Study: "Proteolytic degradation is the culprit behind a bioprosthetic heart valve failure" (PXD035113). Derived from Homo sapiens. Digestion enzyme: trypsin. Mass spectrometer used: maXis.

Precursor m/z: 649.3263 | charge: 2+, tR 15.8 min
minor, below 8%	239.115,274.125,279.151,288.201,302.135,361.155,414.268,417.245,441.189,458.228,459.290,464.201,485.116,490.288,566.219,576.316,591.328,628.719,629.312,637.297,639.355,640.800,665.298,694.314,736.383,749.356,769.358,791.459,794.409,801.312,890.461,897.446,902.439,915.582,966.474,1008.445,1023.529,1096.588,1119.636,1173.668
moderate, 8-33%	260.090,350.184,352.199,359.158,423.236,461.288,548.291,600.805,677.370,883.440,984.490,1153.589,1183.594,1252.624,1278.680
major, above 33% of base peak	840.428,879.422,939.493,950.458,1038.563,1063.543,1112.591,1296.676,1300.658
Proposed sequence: (cam)-SDVVYTDWKK (0.35) / SD(cam)VVYTDWKK (0.25)
The peaks do not settle the modification site.
Peak annotations under the best match: 260.090 (b2), 359.158 (b3), 458.228 (b4), 461.288 (y3), 576.316 (y4), 677.370 (y5), 840.428 (y6), 939.493 (y7), 1038.563 (y8), 1153.589 (y9)